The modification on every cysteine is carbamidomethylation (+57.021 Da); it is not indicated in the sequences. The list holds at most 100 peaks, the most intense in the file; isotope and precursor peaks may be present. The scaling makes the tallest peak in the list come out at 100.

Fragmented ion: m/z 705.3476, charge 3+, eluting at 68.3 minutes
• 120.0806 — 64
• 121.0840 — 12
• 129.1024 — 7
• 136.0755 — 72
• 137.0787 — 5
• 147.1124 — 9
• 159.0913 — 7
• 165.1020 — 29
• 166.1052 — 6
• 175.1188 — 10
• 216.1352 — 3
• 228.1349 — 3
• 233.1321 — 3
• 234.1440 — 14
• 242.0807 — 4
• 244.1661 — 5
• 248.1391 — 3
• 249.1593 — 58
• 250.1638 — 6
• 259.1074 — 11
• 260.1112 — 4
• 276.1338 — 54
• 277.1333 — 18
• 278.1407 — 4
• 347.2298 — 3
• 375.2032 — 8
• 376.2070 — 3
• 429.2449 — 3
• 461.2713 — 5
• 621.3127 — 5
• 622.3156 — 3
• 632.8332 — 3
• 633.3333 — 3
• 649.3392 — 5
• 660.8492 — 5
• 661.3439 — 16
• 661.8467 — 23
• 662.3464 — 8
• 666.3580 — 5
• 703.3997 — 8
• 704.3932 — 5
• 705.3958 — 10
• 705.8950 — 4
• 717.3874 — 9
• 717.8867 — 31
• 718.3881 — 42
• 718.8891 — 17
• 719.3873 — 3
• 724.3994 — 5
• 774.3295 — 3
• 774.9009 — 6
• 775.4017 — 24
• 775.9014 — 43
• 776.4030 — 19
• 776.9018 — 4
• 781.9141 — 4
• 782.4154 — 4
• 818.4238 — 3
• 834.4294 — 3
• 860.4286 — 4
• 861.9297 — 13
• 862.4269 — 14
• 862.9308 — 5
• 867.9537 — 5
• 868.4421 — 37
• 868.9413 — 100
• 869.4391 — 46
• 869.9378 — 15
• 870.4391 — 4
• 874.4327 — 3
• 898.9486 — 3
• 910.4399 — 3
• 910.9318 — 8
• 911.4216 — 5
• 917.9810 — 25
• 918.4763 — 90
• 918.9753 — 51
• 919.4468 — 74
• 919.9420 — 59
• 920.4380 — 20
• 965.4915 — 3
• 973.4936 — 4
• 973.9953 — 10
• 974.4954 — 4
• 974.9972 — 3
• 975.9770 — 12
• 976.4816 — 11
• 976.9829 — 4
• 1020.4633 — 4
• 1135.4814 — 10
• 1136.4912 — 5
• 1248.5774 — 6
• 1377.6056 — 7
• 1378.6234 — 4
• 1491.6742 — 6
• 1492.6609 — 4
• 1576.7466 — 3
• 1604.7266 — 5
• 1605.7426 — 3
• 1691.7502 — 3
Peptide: YIDCDLNRVFDLENLSK (99%)
Chemical formula: C92H144N24O31S
Explained intensity: 35%
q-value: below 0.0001
Species: Mus musculus
Order not shown by the fragments: L6-V9, L12-E13
Peak labels: y1 = 147.1124, y2 = 234.1440, y3 = 347.2298, y4 = 461.2713, y6 = 703.3997, y7 = 818.4238, y8 = 965.4915, y12 2+ = 724.3994, y13 2+ = 781.9141, y14 2+ = 861.9297, y15 2+ = 919.4468, y16 2+ = 975.9770, y1-H2O = 129.1024, y2-H2O = 216.1352, y15-H2O 2+ = 910.4399, y15-NH3 2+ = 910.9318, a2 = 249.1593, imm(F) = 120.0806, imm(Y) = 136.0755, imm(F) isotope = 121.0840, imm(Y) isotope = 137.0787, a2 isotope = 250.1638, y13 2+ isotope = 782.4154, y14 2+ isotope = 862.4269, y14 2+ 2nd isotope = 862.9308, y15 2+ isotope = 919.9420, y15 2+ 2nd isotope = 920.4380, y16 2+ isotope = 976.4816, y16 2+ 2nd isotope = 976.9829

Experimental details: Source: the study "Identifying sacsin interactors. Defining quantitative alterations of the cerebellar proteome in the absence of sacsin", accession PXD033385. Species in the dataset: Homo sapiens and Mus musculus. Recorded for this sample: strain: C57BL/6; material: cerebellum; genotype: wild type; extract: whole tissue lysate (8 M urea); method: Orbitrap Exploris 480. Proteolysis was carried out with trypsin. Fragmentation mode: HCD.